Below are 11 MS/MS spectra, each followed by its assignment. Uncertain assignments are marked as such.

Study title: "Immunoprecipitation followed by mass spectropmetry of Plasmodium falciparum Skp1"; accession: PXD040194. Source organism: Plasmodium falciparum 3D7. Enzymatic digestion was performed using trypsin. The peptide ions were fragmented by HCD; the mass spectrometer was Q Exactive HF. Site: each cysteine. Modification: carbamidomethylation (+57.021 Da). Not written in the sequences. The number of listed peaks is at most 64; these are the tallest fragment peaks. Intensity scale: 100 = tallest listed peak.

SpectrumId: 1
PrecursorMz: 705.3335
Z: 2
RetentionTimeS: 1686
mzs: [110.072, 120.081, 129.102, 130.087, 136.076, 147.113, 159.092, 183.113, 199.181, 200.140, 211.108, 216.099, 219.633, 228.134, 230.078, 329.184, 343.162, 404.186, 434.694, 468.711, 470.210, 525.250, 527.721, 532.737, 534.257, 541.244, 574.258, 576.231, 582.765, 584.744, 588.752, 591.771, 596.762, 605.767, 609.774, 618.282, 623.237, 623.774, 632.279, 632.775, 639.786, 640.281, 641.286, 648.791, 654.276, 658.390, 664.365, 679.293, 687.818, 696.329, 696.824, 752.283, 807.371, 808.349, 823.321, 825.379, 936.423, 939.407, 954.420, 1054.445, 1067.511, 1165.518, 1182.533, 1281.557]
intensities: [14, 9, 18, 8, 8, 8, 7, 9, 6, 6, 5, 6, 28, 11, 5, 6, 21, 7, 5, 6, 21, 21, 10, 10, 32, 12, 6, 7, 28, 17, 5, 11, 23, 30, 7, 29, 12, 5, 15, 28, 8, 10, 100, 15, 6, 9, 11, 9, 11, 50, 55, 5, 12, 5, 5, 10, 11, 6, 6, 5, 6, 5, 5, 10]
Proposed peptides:
  LNDLEEALQQAK and a calcium ion in place of two protons (+37.947 Da), position not fixed by the fragments	90%
Precursor neutral mass: 1408.652 Da
Fragment matches: [(129.102, "y1-H2O"), (130.087, "y1-NH3"), (147.113, "y1"), (200.140, "a2"), (211.108, "b2-NH3"), (228.134, "b2"), (230.078, "int ND"), (329.184, "y3-NH3"), (343.162, "b3"), (404.186, "y7-H2O²⁺"), (468.711, "y8-H2O²⁺"), (525.250, "y9-H2O²⁺"), (534.257, "y9²⁺"), (582.765, "y10-H2O²⁺"), (591.771, "y10²⁺"), (639.786, "y11-H2O²⁺"), (640.281, "y11-NH3²⁺"), (648.791, "y11²⁺"), (658.390, "y6"), (696.329, "precursor-H2O²⁺"), (696.824, "precursor-NH3²⁺"), (752.283, "b6"), (807.371, "y7-H2O"), (808.349, "y7-NH3"), (823.321, "b7"), (825.379, "y7"), (954.420, "y8"), (1067.511, "y9"), (1165.518, "y10-NH3"), (1182.533, "y10")]

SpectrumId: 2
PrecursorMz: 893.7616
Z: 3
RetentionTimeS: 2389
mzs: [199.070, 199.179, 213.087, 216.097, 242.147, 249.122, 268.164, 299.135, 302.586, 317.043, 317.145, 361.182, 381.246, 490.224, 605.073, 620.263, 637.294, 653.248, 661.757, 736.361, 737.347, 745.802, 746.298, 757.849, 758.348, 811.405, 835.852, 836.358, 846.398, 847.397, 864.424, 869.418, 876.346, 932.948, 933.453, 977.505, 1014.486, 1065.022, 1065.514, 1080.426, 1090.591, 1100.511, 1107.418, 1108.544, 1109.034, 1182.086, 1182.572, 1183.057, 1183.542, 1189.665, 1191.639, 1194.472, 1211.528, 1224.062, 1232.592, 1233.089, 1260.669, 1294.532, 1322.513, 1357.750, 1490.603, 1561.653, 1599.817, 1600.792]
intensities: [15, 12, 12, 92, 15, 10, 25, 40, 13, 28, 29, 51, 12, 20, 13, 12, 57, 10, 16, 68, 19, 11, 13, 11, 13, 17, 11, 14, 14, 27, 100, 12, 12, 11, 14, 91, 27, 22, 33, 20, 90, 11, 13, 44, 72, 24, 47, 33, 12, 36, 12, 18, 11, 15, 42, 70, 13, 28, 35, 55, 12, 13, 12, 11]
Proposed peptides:
  SQTFSTYQDNQPAVLIQVFEGER, carrying a sodium ion in place of a proton (+21.982 Da) at an undetermined site	90%
Precursor neutral mass: 2678.263 Da
Fragment matches: [(199.070, "b2-NH3"), (216.097, "b2"), (249.122, "int TF"), (268.164, "int PAV"), (299.135, "b3-H2O"), (317.145, "b3"), (361.182, "y3"), (490.224, "y4"), (620.263, "y5-NH3"), (637.294, "y5"), (736.361, "y6"), (846.398, "y7-H2O"), (847.397, "y7-NH3"), (864.424, "y7"), (932.948, "y16²⁺"), (933.453, "y16²⁺ isotope"), (977.505, "y8"), (1014.486, "y17²⁺"), (1065.022, "y18²⁺"), (1065.514, "y18²⁺ isotope"), (1080.426, "b9"), (1090.591, "y9"), (1108.544, "y19²⁺"), (1182.086, "y20²⁺"), (1189.665, "y10"), (1194.472, "b10"), (1224.062, "y21-NH3²⁺"), (1232.592, "y21²⁺"), (1233.089, "y21²⁺ isotope"), (1294.532, "a11"), (1322.513, "b11"), (1357.750, "y12"), (1490.603, "b13"), (1599.817, "y14")]

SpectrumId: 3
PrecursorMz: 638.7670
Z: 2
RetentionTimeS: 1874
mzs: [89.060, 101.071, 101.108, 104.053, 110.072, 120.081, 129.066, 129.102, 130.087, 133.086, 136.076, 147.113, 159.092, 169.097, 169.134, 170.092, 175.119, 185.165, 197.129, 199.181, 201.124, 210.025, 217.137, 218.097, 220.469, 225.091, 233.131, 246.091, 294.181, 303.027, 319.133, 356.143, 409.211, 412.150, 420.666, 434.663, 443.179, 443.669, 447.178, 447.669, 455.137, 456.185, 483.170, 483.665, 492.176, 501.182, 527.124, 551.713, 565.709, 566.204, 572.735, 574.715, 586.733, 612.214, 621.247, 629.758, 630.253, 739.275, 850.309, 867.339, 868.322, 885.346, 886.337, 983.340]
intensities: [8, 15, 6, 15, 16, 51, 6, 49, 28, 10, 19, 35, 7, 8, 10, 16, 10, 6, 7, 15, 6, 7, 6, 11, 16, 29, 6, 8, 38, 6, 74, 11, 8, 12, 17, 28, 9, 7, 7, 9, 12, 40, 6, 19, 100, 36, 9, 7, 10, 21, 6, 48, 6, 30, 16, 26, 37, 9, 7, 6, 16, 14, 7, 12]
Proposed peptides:
  NMQDLVEDFK + a potassium ion in place of a proton (+37.956 Da) (site open)	90%
Precursor neutral mass: 1275.519 Da
Fragment matches: [(101.071, "imm(Q)"), (101.108, "imm(K)"), (104.053, "imm(M)"), (120.081, "imm(F)"), (129.102, "y1-H2O"), (130.087, "y1-NH3"), (147.113, "y1"), (218.097, "a2"), (246.091, "b2"), (294.181, "y2"), (356.143, "b3-H2O"), (409.211, "y3"), (527.124, "b4"), (572.735, "y9-H2O²⁺"), (629.758, "precursor-H2O²⁺"), (630.253, "precursor-NH3²⁺"), (739.275, "b6"), (850.309, "b7-H2O"), (868.322, "b7"), (983.340, "b8")]

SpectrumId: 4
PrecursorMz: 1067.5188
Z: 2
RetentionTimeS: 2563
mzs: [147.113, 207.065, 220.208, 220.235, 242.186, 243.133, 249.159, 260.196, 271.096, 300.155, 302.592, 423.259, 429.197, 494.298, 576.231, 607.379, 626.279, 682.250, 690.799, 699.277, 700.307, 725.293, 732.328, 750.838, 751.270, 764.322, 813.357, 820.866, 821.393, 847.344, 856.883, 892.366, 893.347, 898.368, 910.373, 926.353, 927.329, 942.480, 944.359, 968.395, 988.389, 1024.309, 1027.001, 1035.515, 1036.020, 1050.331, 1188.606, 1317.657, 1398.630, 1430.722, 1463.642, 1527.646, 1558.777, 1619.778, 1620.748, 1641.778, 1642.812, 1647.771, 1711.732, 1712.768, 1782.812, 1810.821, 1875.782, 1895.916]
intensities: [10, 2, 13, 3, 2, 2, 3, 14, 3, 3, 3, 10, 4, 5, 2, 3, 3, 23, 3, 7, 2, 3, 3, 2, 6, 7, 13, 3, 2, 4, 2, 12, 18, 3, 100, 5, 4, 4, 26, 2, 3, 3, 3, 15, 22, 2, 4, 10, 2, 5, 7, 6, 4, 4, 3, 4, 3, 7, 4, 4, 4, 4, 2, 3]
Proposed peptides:
  ADLEM[Oxidation]QIESLTEELAYLK with a sodium ion in place of a proton (+21.982 Da) (unlocalised)	90%
Precursor neutral mass: 2133.023 Da
Fragment matches: [(147.113, "y1"), (242.186, "y2-H2O"), (260.196, "y2"), (300.155, "b3"), (423.259, "y3"), (429.197, "b4"), (494.298, "y4"), (576.231, "b5"), (607.379, "y5"), (968.395, "b8"), (1035.515, "precursor-CH4SO²⁺"), (1036.020, "precursor-CH4SO²⁺ isotope"), (1317.657, "y11"), (1430.722, "y12"), (1463.642, "b13-CH4SO"), (1527.646, "b13"), (1558.777, "y13"), (1647.771, "b15-CH4SO"), (1810.821, "b16-CH4SO")]

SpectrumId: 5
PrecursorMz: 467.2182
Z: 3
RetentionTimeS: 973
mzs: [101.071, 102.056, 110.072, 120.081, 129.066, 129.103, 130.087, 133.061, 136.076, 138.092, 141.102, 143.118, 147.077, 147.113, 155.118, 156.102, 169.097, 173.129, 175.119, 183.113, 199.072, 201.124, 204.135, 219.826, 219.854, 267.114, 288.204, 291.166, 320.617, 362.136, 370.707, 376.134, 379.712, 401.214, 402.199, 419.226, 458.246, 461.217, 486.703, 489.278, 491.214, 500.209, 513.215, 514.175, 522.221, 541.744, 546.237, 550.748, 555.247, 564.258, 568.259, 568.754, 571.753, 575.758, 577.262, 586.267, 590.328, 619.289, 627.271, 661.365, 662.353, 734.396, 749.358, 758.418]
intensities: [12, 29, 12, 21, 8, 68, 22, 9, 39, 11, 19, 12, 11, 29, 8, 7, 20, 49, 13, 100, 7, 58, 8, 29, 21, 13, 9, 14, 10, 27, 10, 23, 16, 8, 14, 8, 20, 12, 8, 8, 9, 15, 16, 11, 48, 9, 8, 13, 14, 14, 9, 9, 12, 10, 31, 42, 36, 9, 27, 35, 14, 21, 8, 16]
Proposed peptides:
  EVATNSELVQSGK, carrying a calcium ion in place of two protons (+37.947 Da) at an undetermined site	90%
Precursor neutral mass: 1398.633 Da
Fragment matches: [(101.071, "imm(Q)"), (102.056, "a1"), (129.103, "y1-H2O"), (130.087, "y1-NH3"), (147.113, "y1"), (201.124, "a2"), (204.135, "y2"), (291.166, "y3"), (401.214, "y4-H2O"), (402.199, "y4-NH3"), (419.226, "y4"), (461.217, "precursor-H2O³⁺"), (541.744, "y10-H2O²⁺"), (550.748, "y10²⁺"), (577.262, "y11-H2O²⁺"), (586.267, "y11²⁺")]

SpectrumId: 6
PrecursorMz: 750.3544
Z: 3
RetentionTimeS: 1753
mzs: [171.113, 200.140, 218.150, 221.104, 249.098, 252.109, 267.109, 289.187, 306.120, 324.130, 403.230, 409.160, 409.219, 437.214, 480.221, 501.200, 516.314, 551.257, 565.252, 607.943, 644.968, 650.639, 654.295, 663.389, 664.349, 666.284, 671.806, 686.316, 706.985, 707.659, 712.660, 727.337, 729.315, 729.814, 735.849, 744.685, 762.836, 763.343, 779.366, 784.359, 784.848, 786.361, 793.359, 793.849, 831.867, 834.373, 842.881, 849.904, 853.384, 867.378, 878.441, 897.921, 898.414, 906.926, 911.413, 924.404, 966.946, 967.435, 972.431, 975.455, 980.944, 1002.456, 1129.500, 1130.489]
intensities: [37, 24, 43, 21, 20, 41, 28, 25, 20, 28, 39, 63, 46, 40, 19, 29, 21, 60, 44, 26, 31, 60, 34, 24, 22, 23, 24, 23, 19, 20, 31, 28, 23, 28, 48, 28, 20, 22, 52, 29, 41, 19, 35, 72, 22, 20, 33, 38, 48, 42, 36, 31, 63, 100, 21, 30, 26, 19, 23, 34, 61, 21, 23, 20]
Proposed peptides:
  LGEHNIDVLEGNEQFINAAK plus a calcium ion in place of two protons (+37.947 Da), site not determined	90%
Precursor neutral mass: 2248.041 Da
Fragment matches: [(171.113, "b2"), (200.140, "y2-H2O"), (218.150, "y2"), (249.098, "int EH-H2O"), (252.109, "int HN"), (267.109, "int EH"), (289.187, "y3"), (306.120, "int GEH-H2O"), (324.130, "int GEH"), (403.230, "y4"), (409.219, "a4"), (437.214, "b4"), (480.221, "int HNID"), (516.314, "y5"), (551.257, "b5"), (565.252, "y10²⁺"), (650.639, "y17³⁺"), (663.389, "y6"), (686.316, "y12²⁺"), (712.660, "y19³⁺"), (727.337, "y13-NH3²⁺"), (729.814, "b13²⁺"), (735.849, "y13²⁺"), (744.685, "precursor-NH3³⁺"), (779.366, "b7"), (784.359, "y14-H2O²⁺"), (793.359, "y14²⁺"), (793.849, "b14²⁺"), (849.904, "y15²⁺"), (867.378, "b15²⁺"), (878.441, "b8"), (897.921, "y16-H2O²⁺"), (898.414, "y16-NH3²⁺"), (906.926, "y16²⁺"), (966.946, "y17-NH3²⁺"), (972.431, "b17-NH3²⁺"), (975.455, "y17²⁺"), (980.944, "b17²⁺"), (1129.500, "y10")]

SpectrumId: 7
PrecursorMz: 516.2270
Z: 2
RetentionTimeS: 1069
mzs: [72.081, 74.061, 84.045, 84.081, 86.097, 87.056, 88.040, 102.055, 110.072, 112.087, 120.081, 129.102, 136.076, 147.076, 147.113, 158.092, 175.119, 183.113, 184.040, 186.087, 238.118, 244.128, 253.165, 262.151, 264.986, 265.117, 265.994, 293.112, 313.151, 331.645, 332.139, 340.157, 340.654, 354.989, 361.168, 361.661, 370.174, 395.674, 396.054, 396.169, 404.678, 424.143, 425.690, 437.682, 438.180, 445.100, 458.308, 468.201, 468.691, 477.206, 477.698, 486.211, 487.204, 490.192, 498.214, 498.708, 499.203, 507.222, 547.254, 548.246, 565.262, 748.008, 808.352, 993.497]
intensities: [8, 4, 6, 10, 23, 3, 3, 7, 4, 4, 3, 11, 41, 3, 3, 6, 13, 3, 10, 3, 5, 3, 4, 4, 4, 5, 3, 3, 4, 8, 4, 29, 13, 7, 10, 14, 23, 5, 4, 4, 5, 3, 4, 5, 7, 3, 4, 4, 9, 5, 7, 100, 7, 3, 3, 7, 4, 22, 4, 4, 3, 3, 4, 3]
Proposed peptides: unassigned
Precursor neutral mass: 1030.439 Da

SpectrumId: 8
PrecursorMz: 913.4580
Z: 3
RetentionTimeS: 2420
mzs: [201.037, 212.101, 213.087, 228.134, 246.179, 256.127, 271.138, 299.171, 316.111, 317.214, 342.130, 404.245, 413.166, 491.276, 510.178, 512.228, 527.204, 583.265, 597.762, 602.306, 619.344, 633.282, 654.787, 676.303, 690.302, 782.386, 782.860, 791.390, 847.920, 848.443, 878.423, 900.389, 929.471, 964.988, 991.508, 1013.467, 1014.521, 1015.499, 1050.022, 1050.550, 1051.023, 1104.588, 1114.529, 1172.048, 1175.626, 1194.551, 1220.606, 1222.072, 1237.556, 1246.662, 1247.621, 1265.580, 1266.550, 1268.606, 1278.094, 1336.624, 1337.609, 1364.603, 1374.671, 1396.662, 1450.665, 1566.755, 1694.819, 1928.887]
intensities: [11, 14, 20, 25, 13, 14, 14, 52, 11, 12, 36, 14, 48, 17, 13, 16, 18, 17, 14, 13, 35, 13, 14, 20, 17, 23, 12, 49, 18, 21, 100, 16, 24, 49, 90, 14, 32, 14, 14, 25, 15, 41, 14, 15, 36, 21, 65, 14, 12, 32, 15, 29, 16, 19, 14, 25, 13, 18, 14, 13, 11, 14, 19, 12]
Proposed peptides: no reliable match
Precursor neutral mass: 2737.352 Da

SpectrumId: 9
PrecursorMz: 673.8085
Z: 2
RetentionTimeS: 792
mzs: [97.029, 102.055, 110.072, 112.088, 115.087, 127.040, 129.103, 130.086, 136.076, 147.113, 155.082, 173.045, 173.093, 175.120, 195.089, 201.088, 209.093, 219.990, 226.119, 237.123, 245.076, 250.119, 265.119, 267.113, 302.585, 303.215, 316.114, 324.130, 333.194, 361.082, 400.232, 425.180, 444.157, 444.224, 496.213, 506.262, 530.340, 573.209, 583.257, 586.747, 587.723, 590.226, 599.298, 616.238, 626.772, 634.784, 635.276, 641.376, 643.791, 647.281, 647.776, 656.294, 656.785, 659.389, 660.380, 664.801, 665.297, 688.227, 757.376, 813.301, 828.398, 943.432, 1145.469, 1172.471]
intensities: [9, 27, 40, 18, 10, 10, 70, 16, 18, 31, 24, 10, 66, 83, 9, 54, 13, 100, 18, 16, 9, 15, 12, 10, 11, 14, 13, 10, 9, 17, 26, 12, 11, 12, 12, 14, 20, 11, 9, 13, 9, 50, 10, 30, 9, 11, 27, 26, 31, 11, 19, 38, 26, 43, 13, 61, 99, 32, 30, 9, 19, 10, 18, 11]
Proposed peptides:
  NKYEDEINKR + a potassium ion in place of a proton (+37.956 Da) (site open)	90%
Precursor neutral mass: 1345.602 Da
Fragment matches: [(102.055, "imm(E)"), (112.088, "imm(R-NH3)"), (136.076, "imm(Y)"), (175.120, "y1"), (226.119, "b2-NH3"), (303.215, "y2"), (400.232, "y3-NH3"), (530.340, "y4"), (573.209, "b4"), (586.747, "b9²⁺"), (641.376, "y5-H2O"), (659.389, "y5"), (664.801, "precursor-H2O²⁺"), (665.297, "precursor-NH3²⁺"), (688.227, "b5"), (757.376, "y6-NH3")]

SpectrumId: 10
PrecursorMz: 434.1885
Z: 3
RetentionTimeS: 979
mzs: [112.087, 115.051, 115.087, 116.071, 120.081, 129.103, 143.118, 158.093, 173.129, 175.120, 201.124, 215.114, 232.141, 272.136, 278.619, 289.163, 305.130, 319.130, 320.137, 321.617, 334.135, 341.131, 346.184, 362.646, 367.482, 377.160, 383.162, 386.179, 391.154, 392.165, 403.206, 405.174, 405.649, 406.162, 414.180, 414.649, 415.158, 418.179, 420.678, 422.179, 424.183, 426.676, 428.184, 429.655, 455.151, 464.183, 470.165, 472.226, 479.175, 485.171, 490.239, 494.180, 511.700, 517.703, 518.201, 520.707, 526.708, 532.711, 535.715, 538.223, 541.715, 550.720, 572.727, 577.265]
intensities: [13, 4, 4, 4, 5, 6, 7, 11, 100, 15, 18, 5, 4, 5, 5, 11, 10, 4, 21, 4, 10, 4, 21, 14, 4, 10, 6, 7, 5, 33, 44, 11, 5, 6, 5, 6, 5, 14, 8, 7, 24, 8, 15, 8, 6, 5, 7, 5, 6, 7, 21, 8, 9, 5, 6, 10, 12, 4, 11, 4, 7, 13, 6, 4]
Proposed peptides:
  SLLEGEGSSGGGGR plus a potassium ion in place of a proton (+37.956 Da), site not determined	90%
Precursor neutral mass: 1299.544 Da
Fragment matches: [(112.087, "imm(R-NH3)"), (115.051, "int GG"), (158.093, "y1-NH3"), (173.129, "a2"), (175.120, "y1"), (201.124, "b2"), (215.114, "y2-NH3"), (232.141, "y2"), (272.136, "y3-NH3"), (289.163, "y3"), (346.184, "y4"), (367.482, "y12³⁺"), (386.179, "y5-NH3"), (403.206, "y5"), (428.184, "precursor-H2O³⁺"), (429.655, "y10²⁺"), (472.226, "y6-H2O"), (485.171, "y11-H2O²⁺"), (490.239, "y6"), (494.180, "y11²⁺"), (541.715, "y12-H2O²⁺"), (550.720, "y12²⁺"), (577.265, "y7")]

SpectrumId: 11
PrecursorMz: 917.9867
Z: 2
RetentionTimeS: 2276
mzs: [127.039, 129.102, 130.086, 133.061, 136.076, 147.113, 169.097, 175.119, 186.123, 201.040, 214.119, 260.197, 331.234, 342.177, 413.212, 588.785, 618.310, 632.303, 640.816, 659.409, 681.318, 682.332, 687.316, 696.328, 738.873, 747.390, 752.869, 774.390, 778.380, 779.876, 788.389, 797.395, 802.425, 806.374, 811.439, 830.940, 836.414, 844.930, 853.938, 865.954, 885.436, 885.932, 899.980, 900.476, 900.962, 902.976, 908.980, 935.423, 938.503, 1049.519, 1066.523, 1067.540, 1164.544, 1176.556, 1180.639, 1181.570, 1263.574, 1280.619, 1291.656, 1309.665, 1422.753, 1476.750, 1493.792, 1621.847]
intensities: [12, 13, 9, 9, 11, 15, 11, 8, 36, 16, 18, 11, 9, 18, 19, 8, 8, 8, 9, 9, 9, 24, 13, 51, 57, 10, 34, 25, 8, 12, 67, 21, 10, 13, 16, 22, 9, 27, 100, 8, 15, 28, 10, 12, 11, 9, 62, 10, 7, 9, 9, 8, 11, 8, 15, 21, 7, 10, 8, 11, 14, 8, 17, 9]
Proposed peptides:
  NVQALEIELQSQLALK plus a potassium ion in place of a proton (+37.956 Da), site not determined	90%
Precursor neutral mass: 1833.959 Da
Fragment matches: [(129.102, "y1-H2O"), (130.086, "y1-NH3"), (147.113, "y1"), (186.123, "a2"), (214.119, "b2"), (260.197, "y2"), (331.234, "y3"), (342.177, "b3"), (413.212, "b4"), (659.409, "y6"), (747.390, "y13²⁺"), (802.425, "y14-H2O²⁺"), (811.439, "y14²⁺"), (908.980, "precursor-H2O²⁺"), (935.423, "b8"), (1049.519, "y9-H2O"), (1067.540, "y9"), (1176.556, "b10"), (1180.639, "y10"), (1263.574, "b11"), (1291.656, "y11-H2O"), (1309.665, "y11"), (1422.753, "y12"), (1476.750, "y13-NH3"), (1493.792, "y13"), (1621.847, "y14")]